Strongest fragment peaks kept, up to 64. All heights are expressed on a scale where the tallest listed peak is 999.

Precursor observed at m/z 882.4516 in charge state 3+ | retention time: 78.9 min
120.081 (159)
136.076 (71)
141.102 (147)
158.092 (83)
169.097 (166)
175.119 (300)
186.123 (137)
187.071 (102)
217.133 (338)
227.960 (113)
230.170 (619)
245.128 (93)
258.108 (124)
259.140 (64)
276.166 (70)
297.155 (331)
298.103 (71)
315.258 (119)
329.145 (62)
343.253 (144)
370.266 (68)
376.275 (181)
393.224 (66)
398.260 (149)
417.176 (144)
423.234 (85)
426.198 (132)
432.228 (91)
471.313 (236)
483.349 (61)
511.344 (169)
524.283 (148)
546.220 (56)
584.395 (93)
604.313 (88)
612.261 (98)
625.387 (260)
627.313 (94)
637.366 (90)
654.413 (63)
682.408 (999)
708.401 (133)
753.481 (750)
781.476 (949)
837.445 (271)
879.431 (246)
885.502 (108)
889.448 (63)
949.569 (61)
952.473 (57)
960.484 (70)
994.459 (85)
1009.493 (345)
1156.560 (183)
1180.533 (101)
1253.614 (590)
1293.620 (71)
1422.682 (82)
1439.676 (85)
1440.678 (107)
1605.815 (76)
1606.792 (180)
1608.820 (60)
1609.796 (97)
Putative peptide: (tmt)-PALNGVPAQEGEPFGDEALTFTR
Reliability: 99%
Other contenders: none
Modifications: a TMT 6/10/11-plex tag on the N-terminus
Elemental formula: C115[13C]4H182N29[15N]O38
Calculated monoisotopic mass: 2644.3336 Da
Error: -0.2 ppm
Matched intensity: 77%
Bonds covered: 18 of 22
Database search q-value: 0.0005
From protein: Staphylococcal nuclease domain-containing protein 1 (Tudor-SN, Q9W0S7)
Order not fixed by the main ion series: P1-A2, P7-A8, Q9-E10, G11-E12
Annotated peaks:
m/z 120.081: immonium F
m/z 141.102: internal PA-CO
m/z 158.092: y1-NH3
m/z 169.097: internal PA
m/z 175.119: y1
m/z 187.071: internal EG
m/z 217.133: internal PF-CO
m/z 230.170: whole tag
m/z 245.128: internal PF
m/z 258.108: internal QE
m/z 259.140: y2-NH3
m/z 276.166: y2
m/z 297.155: internal PAQ
m/z 329.145: internal AQE
m/z 370.266: a2
m/z 398.260: b2
m/z 417.176: internal PFGD
m/z 423.234: y3
m/z 426.198: internal PAQE
m/z 483.349: a3
m/z 511.344: b3
m/z 524.283: y4
m/z 546.220: internal PFGDE
m/z 612.261: internal PAQEGE
m/z 625.387: b4
m/z 627.313: y11^2
m/z 637.366: y5
m/z 654.413: a5
m/z 682.408: b5
m/z 708.401: y6
m/z 753.481: a6
m/z 781.476: b6
m/z 837.445: y7
m/z 949.569: b8
m/z 952.473: y8
m/z 1009.493: y9
m/z 1156.560: y10
m/z 1253.614: y11
m/z 1439.676: y13
m/z 1440.678: y13 iso1

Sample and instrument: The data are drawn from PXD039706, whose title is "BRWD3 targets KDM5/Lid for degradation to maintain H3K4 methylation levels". Sample source (organism): Drosophila melanogaster. Sample conditions: material: embryos; time: 18-24 h after egg laying; extract: anti-HA immunoprecipitation; mixed conditions: BRWD3-HA IP and Oregon-R control IP, 3 replicates each. Digest: trypsin. Fragmentation was carried out by HCD, with Orbitrap Fusion as the instrument.